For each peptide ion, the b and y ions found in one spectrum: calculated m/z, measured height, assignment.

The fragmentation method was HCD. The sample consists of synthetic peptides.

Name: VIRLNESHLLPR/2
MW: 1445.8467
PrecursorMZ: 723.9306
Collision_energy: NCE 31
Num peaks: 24
175.1190 56 y1
213.1598 19 b2
272.1717 100 y2
369.2609 43 b3
385.2558 22 y3
475.2643 85 b8 2+
482.3449 8 b4
498.3398 16 y4
531.8063 69 b9 2+
539.8038 9 y9 2+
588.3484 31 b10 2+
596.3879 14 b5
617.8544 22 y10 2+
635.3987 13 y5
722.4308 81 y6
725.4304 54 b6
812.4625 21 b7
851.4734 19 y7
949.5214 25 b8
965.5163 33 y8
1062.6055 31 b9
1078.6003 61 y9
1175.6896 88 b10
1272.7423 9 b11

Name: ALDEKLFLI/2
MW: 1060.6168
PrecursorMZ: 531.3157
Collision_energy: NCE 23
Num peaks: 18
132.1019 40 y1
185.1284 39 b2
245.1860 19 y2
300.1554 7 b3
392.2544 2 y3
409.2263 4 b7 2+
429.1980 3 b4
439.2551 1 y7 2+
465.7684 9 b8 2+
495.7971 8 y8 2+
557.2930 2 b5
633.4334 5 y5
670.3770 9 b6
762.4760 11 y6
817.4454 47 b7
877.5029 100 y7
930.5295 63 b8
990.5870 2 y8

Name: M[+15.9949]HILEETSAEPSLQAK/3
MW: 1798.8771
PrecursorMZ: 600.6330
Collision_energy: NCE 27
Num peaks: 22
147.1128 2 y1
218.1499 4 y2
285.1016 4 b2
322.1923 37 y6 2+
346.2085 5 y3
385.1811 5 b6 2+
398.1856 6 b3
435.7049 5 b7 2+
459.2926 2 y4
511.2697 7 b4
546.3246 9 y5
579.2608 1 b10 2+
640.3123 14 b5
643.3774 100 y6
769.3549 16 b6
772.4199 17 y7
843.4570 12 y8
870.4026 6 b7
930.4891 8 y9
957.4346 5 b8
1028.4717 6 b9
1157.5143 8 b10